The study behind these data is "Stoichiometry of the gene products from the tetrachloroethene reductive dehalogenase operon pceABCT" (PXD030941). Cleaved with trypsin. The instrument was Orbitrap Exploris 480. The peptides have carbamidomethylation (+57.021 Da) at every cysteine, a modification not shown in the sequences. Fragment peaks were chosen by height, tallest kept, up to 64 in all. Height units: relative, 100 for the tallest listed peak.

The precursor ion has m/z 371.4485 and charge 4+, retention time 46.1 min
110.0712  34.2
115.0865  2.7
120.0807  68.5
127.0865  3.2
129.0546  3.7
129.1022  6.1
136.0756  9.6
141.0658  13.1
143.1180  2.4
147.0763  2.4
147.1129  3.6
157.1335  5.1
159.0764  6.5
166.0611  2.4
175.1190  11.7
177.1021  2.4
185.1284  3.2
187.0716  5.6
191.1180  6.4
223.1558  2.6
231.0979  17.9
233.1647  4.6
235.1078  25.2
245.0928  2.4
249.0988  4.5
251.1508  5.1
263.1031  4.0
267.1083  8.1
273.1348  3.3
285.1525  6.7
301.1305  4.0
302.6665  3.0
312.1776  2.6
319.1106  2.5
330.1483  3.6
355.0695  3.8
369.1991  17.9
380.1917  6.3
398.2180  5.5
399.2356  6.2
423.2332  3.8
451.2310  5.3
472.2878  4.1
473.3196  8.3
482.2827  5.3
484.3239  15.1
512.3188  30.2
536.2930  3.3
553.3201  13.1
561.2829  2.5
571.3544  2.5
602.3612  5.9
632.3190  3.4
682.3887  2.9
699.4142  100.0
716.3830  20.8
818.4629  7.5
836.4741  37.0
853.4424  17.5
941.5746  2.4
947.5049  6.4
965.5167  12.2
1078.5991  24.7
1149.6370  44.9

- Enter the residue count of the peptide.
  Length: 13 residues.

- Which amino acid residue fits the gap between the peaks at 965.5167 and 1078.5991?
  Spacing 113.0824 -> leucine or isoleucine (L/I), residue mass 113.0841.

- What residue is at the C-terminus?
  It is arginine (R).

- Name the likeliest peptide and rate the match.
  ADFALEHPEAVKR (prob. 99%)

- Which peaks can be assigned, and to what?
  * 175.1190 = y1
* 473.3196 = y4
* 602.3612 = y5
* 699.4142 = y6
* 836.4741 = y7
* 965.5167 = y8
* 1078.5991 = y9
* 1149.6370 = y10
* 187.0716 = b2
* 682.3887 = y6-NH3
* 818.4629 = y7-H2O
* 947.5049 = y8-H2O
* 159.0764 = a2
* 157.1335 = int. AL-CO
* 185.1284 = int. AL
* 235.1078 = int. DF-CO
* 249.0988 = int. EH-H2O
* 263.1031 = int. DF
* 267.1083 = int. EH
* 380.1917 = int. LEH
* 451.2310 = int. ALEH
* 110.0712 = imm(H)
* 120.0807 = imm(F)
Probable second peptide in the scan: FLHYALGHR (3+, m/z 371.87): y2 312.1776, y3 369.1991, b3 398.2180, y4 482.2827, y5 553.3201, b4 561.2829, b5 632.3190, y6 716.3830, y7 853.4424